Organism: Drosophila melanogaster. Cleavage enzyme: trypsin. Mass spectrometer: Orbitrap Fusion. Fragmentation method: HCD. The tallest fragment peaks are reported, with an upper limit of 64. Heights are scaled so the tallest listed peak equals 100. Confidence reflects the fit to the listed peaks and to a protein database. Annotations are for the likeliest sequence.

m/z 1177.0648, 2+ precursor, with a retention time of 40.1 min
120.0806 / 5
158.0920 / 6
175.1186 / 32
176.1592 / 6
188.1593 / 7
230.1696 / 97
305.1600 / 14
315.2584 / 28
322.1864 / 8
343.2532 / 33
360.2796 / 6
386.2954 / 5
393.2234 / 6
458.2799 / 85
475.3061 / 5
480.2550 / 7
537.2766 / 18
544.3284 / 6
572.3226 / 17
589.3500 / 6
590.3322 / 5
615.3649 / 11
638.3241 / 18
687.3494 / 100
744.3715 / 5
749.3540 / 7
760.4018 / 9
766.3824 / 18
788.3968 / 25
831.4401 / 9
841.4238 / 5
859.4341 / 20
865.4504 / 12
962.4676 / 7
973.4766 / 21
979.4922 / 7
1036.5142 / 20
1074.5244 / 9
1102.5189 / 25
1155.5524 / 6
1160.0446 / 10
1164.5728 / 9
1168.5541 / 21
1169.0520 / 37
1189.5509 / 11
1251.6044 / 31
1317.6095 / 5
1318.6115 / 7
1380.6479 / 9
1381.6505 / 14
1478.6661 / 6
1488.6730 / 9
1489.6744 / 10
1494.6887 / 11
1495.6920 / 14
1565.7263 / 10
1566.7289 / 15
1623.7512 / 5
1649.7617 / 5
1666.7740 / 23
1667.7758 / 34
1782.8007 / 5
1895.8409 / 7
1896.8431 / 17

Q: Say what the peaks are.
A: {"y1 +R": 175.12, "y2 +F": 322.19, "y3 +A": 393.22, "y4 +S": 480.26, "y5 +G": 537.28, "y6 +T": 638.32, "y7 +Q": 766.38, "y8 +V": 865.45, "y9 +N": 979.49, "y10 +G": 1036.51, "y11 +Q": 1164.57, "y12 +S": 1251.60, "y13 +E": 1380.65, "y14 +N": 1494.69, "y15 +A": 1565.73, "y16 +T": 1666.77, "y18 +ND": 1895.84, "b1 +(tmt)-L": 343.25, "b2 +D": 458.28, "b3 +N": 572.32, "b4 +D": 687.35, "b5 +T": 788.40, "b6 +A": 859.43, "b7 +N": 973.48, "b8 +E": 1102.52, "b9 +S": 1189.55, "b10 +Q": 1317.61, "b12 +GN": 1488.67, "y1-NH3": 158.09, "y2-NH3": 305.16, "y7-NH3": 749.35, "y9-NH3": 962.47, "y16-NH3": 1649.76, "b6-H2O": 841.42, "a1": 315.26, "a3": 544.33, "a5": 760.40, "a6": 831.44, "a8": 1074.52, "p-NH3 2+": 1168.55, "F immonium": 120.08, "whole tag": 230.17, "p-NH3 2+ isotope": 1169.05, "b10 isotope": 1318.61, "y13 isotope": 1381.65, "b12 isotope": 1489.67, "y14 isotope": 1495.69, "y15 isotope": 1566.73, "y16 isotope": 1667.78}

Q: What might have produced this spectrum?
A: (tmt)-LDNDTANESQGNVQTGSAFR
Assignment confidence: 99%

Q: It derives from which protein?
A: ATP-binding cassette sub-family B member 6 (Hmt-1, Q9VF20), residues 207 to 226.

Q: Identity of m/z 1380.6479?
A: Assignment for m/z 1380.6479: y13, i.e. the last 13 residues (ESQGNVQTGSAFR), charge 1+.